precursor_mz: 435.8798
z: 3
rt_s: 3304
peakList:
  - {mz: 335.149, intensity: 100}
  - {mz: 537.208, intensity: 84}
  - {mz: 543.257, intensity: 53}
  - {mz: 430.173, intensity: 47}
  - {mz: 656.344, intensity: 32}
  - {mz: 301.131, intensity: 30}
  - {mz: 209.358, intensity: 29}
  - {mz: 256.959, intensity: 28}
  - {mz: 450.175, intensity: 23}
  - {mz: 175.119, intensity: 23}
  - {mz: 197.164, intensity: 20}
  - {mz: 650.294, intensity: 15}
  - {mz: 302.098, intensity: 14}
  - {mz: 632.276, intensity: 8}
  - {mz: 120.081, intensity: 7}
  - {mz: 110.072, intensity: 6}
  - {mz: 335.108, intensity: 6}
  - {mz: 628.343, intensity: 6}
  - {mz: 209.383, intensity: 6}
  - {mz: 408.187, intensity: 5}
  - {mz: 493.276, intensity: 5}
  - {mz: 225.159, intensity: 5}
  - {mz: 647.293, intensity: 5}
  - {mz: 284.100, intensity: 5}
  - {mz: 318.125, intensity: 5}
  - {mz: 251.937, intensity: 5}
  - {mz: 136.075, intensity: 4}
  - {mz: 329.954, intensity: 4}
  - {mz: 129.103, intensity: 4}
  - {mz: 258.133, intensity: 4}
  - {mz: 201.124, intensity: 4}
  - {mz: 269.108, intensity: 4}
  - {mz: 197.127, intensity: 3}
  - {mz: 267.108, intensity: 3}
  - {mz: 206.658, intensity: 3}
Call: YHELLLSDC(+57.02)R
P(correct): 0.99
Also possible: n/a
Mods: carbamidomethylation on C9
Matched intensity: 75%
Backbone bonds with an ion: 8 of 9
Matched peaks:
- y2, 335.149
- y4, 537.208
- b4, 543.257
- b3, 430.173
- b5, 656.344
- b2, 301.131
- y3, 450.175
- y1, 175.119
- y5, 650.294
- y5-H2O, 632.276
- imm H, 110.072
- a5, 628.343
- HELL internal, 493.276
- y2-NH3, 318.125
- imm Y, 136.075
- LS internal, 201.124
- y4++, 269.108
- HE internal, 267.108

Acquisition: This sample is of Arabidopsis thaliana origin. The sample: strain: Columbia-0; genotype: wild type. Cleaved with trypsin. Instrument: Q Exactive HF; fragmentation: HCD.